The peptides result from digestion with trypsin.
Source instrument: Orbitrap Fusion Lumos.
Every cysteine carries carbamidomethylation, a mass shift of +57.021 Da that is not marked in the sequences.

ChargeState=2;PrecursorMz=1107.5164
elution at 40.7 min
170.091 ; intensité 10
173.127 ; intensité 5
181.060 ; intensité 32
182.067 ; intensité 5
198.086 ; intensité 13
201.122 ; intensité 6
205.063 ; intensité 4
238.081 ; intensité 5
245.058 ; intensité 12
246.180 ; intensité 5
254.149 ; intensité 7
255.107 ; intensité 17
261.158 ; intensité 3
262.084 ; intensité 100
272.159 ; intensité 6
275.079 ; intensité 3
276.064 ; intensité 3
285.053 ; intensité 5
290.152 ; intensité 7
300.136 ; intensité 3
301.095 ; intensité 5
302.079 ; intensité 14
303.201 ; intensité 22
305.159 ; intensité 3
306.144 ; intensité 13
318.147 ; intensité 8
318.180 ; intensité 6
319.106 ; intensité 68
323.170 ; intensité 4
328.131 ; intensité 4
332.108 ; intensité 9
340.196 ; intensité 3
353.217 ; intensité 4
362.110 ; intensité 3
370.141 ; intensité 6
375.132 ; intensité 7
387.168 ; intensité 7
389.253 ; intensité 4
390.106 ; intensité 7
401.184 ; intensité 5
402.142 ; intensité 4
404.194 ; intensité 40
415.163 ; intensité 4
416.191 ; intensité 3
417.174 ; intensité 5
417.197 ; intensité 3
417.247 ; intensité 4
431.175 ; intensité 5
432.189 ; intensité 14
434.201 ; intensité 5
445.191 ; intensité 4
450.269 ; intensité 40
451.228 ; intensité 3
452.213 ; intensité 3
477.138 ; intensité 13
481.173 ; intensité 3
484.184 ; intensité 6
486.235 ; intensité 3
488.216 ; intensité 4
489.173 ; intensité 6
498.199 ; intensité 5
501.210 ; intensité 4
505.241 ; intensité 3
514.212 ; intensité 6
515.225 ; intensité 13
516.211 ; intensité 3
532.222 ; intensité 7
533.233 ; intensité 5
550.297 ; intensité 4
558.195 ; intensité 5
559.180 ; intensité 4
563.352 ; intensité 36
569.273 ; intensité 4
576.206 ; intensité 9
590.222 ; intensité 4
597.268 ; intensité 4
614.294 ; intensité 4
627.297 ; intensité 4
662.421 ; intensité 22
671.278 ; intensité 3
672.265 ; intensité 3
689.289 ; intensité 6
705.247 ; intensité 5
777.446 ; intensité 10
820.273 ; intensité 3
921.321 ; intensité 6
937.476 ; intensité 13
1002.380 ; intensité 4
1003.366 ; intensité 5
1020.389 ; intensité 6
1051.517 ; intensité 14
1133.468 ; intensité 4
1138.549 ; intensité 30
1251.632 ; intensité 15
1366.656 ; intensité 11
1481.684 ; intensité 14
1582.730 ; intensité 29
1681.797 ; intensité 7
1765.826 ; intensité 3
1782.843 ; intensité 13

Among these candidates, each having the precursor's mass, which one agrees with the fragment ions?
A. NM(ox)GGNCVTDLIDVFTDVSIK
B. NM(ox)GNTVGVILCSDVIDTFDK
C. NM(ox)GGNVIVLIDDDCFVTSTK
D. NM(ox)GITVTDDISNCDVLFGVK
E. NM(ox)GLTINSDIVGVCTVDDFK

Selected: D, NM(ox)GITVTDDISNCDVLFGVK. Matches among the b and y ions: 2 for A, 2 for B, 2 for C, 19 for D and 6 for E.

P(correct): 99%
Fragment assignments: 173.127 TV-CO internal | 198.086 b2-CH4SO | 201.122 TV internal | 205.063 M(ox)G internal | 245.058 b2-NH3 | 246.180 y2 | 254.149 GIT-H2O internal | 255.107 b3-CH4SO | 261.158 LF internal | 262.084 b2 | 272.159 GIT internal | 275.079 NC internal | 276.064 CD internal | 301.095 b3-H2O | 302.079 b3-NH3 | 303.201 y3 | 318.147 M(ox)GI internal | 318.180 LFG internal | 319.106 b3 | 332.108 TDD internal | 362.110 SNC internal | 375.132 CDV internal | 390.106 NCD internal | 404.194 a4 | 415.163 b4-NH3 | 417.197 TVTD internal | 417.247 VLFG internal | 431.175 VTDD internal | 432.189 b4 | 445.191 TDDI internal | 450.269 y4 | 477.138 SNCD internal | 488.216 CDVL internal | 489.173 NCDV internal | 505.241 a5 | 515.225 b5-H2O | 516.211 b5-NH3 | 533.233 b5 | 563.352 y5 | 614.294 b6-H2O | 662.421 y6 | 777.446 y7 | 937.476 y8 | 1051.517 y9 | 1138.549 y10 | 1251.632 y11 | 1366.656 y12 | 1481.684 y13 | 1582.730 y14 | 1681.797 y15 | 1765.826 y16-NH3 | 1782.843 y16